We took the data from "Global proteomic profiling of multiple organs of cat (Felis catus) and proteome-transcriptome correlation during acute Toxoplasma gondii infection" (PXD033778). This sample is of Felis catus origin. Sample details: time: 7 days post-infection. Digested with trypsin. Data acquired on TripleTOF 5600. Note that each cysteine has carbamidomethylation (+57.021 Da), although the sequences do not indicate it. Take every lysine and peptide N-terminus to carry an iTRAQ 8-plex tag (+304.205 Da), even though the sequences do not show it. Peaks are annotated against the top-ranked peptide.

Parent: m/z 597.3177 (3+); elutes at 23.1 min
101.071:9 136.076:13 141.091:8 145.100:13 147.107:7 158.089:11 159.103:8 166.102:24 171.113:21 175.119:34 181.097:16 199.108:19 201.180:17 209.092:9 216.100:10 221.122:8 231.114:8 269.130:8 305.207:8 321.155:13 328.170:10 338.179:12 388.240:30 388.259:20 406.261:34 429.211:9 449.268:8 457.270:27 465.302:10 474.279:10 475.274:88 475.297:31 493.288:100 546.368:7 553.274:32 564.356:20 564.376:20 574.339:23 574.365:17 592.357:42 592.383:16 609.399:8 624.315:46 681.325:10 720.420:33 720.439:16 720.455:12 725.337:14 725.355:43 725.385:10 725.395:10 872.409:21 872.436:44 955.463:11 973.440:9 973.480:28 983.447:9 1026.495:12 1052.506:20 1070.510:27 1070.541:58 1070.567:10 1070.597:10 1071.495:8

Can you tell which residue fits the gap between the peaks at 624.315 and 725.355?
Measured gap 101.040 versus residue mass 101.048: a match to threonine (T).

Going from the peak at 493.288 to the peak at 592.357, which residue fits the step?
The separation is 99.069, consistent with valine (V) at residue mass 99.068.

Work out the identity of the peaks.
493.288 b2, 475.274 b2-H2O, 1070.541 y9, 624.315 y5, 872.436 y7, 725.355 y6, 592.357 b3, 175.119 y1, 406.261 b1, 720.420 b4, 553.274 y4, 973.480 y8, 574.339 b3-H2O, 171.113 internal-PT-CO, 564.376 a3, 1052.506 y9-H2O, 199.108 internal-PT, 181.097 internal-PT-H2O, 321.155 y2-NH3, 136.076 immonium Y, 338.179 y2, 158.089 y1-NH3, 955.463 y8-H2O, 465.302 a2, 216.100 internal-SQ, 101.071 immonium Q

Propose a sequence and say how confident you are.
TSVQPTFTASQYR (confident)

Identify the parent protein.
UBR-type domain-containing protein (UBR4, A0ABI7ZK53), residues 3954 to 3966.

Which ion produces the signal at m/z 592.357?
Ion b3 is the peak at m/z 592.357: the first 3 residues (TSV), charge 1+.

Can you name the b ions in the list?
b1, b2, b3 and b4.